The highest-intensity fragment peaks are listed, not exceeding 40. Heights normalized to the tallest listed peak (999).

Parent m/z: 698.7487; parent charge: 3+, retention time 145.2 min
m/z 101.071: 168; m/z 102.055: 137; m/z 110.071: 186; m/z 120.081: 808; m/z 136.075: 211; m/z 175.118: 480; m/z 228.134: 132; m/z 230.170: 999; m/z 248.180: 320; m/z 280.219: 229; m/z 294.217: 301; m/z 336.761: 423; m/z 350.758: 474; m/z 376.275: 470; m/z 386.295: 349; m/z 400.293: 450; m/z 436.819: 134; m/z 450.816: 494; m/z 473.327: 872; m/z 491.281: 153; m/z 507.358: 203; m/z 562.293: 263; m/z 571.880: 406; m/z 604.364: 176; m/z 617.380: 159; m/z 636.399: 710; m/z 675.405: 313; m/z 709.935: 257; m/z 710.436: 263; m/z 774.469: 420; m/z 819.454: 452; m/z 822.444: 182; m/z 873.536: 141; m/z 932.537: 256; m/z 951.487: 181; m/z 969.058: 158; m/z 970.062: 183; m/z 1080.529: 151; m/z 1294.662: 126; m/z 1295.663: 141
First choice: [+229.1629]-K[+229.1629]LVGSEQAPGRDK[+229.1629] with a sodium ion in place of a proton (+21.982 Da); the site is not settled (prob. 0.40) or [+229.1629]-K[+229.1629]LVAHAC[+57.0215]LRLPSDR (prob. 0.15)
Ions assigned under the best match:
101.071	immonium Q
102.055	immonium E
230.170	intact tag
294.217	b(1)^2+
350.758	b(2)^2+
376.275	y(1)
400.293	b(3)^2+

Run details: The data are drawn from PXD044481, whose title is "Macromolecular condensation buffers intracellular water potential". Species sampled: Mus musculus. Sample conditions: material: primary lung fibroblasts; tmt channels: control, hypoosmotic, hyperosmotic, low temperature, high temperature (duplicates) mixed in one run. The digest was prepared with trypsin. Precursors were fragmented using HCD; instrument: Q Exactive.